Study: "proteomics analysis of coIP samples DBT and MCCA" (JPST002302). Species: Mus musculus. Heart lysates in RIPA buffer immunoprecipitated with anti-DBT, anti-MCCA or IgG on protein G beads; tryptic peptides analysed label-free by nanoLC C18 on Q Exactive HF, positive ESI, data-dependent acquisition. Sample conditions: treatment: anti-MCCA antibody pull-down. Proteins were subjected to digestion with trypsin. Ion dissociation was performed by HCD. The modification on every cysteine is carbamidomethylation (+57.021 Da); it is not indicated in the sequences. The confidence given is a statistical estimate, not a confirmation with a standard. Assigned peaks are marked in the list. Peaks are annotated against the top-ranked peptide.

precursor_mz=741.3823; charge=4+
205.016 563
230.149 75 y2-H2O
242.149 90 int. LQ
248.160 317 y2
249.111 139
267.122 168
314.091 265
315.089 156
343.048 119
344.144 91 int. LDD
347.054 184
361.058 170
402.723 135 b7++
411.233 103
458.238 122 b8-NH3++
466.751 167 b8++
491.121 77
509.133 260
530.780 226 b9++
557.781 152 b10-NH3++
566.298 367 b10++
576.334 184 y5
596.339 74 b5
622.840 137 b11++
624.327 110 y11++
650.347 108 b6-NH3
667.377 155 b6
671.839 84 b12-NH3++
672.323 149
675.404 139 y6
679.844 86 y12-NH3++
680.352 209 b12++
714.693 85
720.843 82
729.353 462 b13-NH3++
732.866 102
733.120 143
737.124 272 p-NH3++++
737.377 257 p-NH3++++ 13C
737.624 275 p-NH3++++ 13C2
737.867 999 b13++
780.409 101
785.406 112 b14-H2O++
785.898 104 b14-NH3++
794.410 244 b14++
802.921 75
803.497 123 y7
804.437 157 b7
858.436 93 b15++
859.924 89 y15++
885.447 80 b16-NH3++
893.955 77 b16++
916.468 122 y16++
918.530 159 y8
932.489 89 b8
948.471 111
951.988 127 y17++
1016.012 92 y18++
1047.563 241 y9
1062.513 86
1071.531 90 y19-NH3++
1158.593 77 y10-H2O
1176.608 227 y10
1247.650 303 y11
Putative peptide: [Delta:H(2)C(2)]-KALQEAHQQALDDLQAEEDKVNTLTK
Confidence in the match: 0.90
PTMs: an acetaldehyde adduct on the N-terminus
Precursor error: -1.4 ppm
Explained intensity: 72%
Backbone bonds with an ion: 18 of 25
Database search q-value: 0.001
Neutral mass: 2961.500 Da
Order not fixed by the main ion series: K1-E5, N22-L24, T25-K26